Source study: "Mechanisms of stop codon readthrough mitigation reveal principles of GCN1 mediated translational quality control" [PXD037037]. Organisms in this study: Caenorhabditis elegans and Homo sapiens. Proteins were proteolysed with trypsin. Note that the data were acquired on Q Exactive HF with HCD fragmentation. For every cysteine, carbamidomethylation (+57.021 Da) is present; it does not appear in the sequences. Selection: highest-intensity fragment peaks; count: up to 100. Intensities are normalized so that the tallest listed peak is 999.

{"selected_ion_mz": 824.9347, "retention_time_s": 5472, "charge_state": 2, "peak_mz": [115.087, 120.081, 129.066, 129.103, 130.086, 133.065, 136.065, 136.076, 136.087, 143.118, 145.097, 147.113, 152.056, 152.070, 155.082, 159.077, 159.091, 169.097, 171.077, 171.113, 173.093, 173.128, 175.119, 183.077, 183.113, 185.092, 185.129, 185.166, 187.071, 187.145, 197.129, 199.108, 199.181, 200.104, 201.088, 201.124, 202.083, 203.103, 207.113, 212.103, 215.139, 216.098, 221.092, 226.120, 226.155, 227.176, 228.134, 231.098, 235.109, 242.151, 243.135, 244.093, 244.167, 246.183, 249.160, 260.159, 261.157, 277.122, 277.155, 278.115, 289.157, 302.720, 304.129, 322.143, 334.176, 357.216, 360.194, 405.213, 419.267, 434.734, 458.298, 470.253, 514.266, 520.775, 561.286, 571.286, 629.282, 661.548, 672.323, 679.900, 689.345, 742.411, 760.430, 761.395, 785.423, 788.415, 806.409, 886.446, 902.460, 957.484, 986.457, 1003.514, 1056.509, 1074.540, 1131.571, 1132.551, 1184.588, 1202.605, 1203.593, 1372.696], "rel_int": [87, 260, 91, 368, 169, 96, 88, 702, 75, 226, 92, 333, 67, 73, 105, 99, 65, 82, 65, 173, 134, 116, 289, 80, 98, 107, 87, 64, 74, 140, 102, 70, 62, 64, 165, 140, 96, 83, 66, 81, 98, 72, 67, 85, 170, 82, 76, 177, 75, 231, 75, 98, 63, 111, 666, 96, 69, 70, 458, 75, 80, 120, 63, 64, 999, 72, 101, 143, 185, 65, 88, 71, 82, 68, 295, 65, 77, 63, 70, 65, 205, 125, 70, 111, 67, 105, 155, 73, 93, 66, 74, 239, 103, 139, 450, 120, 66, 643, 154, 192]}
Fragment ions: y1 = 147.113 | y2 = 246.183 | y5 = 561.286 | y6 = 689.345 | y7 = 788.415 | y8 = 902.460 | y9 = 1003.514 | y10 = 1074.540 | y11 = 1131.571 | y12 = 1202.605 | y14 = 1372.696 | b2 = 277.155 | b3 = 334.176 | y1-H2O = 129.103 | y1-NH3 = 130.086 | y3-H2O = 357.216 | y6-NH3 = 672.323 | y12-H2O = 1184.588 | a2 = 249.160 | int. AG = 129.066 | int. GI-CO = 143.118 | int. AT-CO = 145.097 | int. AT-H2O = 155.082 | int. GE-CO = 159.077 | int. GI = 171.113 | int. AT = 173.093 | int. IA = 185.129 | int. GE = 187.071 | int. AGA = 200.104 | int. TN = 216.098 | int. YG = 221.092 | int. VQ = 228.134 | int. GIA = 242.151 | int. YGIA = 405.213 | imm(Y) = 136.076
Candidates, best first:
  LYGIAGATNVQGEEVK, probability 99%
Modified residues: none | Theoretical neutral mass: 1647.8468 Da | Precursor error: +4.9 ppm | Matched intensity: 56% | Bond coverage: 12 of 15 | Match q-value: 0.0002 | Protein match: Fructose-1,6-bisphosphatase isozyme 2 (fbp-1, G5EBJ7) | Species: Caenorhabditis elegans | Measured neutral mass: 1647.855 Da | Residues the ladder does not order: L1-Y2, G12-E14